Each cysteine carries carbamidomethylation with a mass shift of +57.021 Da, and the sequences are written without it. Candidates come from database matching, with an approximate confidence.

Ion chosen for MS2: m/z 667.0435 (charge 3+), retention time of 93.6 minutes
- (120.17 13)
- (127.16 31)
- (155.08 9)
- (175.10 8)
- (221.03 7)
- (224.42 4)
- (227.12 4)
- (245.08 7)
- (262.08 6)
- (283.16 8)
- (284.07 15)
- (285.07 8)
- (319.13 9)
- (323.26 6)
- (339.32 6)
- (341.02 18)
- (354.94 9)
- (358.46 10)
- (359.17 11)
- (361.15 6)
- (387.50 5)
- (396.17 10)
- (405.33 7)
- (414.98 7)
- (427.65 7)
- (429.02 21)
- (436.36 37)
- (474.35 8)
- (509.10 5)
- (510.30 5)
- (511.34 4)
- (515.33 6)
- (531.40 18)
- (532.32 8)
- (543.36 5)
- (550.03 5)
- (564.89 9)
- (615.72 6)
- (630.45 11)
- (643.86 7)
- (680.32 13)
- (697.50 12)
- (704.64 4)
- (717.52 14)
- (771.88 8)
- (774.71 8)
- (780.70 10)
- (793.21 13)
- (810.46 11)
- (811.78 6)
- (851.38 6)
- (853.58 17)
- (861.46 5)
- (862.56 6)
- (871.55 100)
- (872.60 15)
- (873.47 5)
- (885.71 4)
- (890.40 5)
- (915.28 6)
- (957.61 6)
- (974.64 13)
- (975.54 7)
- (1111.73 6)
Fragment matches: y1 +R = 175.10, y2 +S = 262.08, y3 +V = 361.15, y4 +I = 474.35, y5 +G = 531.40, y6 +V = 630.45, y7 +S = 717.52, y7(2+) = 359.17, y9 +PG = 871.55, y9(2+) = 436.36, y15(2+) = 793.21, y17(2+) +IM = 915.28, b7 = 697.50, b8 +I = 810.46, b9 +F = 957.61, b10(2+) +K(+43.01) = 564.89, y9-18 = 853.58, b7-17 = 680.32, immonium F = 120.17, y5 iso1 = 532.32, y9 iso1 = 872.60
Proposed peptide: IGIMPANIFK(+43.01)PGSVGIVSR
Confidence in the match: very likely, 90%
Alternatives: none in contention
Chemical formula: C90H151N25O24S; Theoretical neutral mass: 1998.1085 Da; Explained intensity: 50%; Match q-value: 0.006

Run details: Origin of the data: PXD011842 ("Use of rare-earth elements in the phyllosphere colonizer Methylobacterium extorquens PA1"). Organism(s): Methylorubrum extorquens PA1. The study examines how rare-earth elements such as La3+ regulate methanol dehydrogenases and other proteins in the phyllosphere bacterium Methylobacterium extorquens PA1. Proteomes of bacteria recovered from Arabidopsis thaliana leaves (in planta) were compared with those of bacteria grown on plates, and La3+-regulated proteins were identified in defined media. The protein sample was treated with trypsin for digestion. Fragmentation by HCD; spectra measured on Orbitrap Fusion. Fragments were measured at unit resolution, so match them within 0.5 m/z.